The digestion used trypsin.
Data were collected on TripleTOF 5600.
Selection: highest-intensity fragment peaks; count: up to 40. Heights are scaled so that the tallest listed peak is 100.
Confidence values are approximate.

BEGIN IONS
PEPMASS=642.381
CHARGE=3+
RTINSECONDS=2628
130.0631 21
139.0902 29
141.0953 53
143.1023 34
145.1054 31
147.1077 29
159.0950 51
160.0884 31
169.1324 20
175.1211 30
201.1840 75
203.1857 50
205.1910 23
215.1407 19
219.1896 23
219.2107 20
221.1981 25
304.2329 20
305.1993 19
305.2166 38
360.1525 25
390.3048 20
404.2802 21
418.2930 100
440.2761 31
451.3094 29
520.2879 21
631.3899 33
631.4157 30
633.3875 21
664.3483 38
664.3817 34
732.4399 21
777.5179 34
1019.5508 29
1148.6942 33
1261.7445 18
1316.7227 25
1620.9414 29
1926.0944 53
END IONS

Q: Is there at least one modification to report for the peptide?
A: Yes, this peptide has an iTRAQ 8-plex tag on the N-terminus and an iTRAQ 8-plex tag on K10.

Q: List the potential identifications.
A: [+304.2054]-LMDLLEEGLK[+304.2054]R
Probability: 99%

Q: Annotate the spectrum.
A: [(418.2930, "b(1)+"), (777.5179, "y(4)+"), (1148.6942, "y(7)+"), (631.3899, "y(8)++"), (175.1211, "y(1)+"), (390.3048, "a(1)+")]

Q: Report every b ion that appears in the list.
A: b1.

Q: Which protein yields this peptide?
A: Arginine--tRNA ligase, cytoplasmic (Rars1, Q9D0I9), residues 462 to 472.

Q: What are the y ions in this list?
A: y1, y4, y7 and y8.

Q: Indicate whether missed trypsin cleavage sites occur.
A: The peptide has 1, after K10.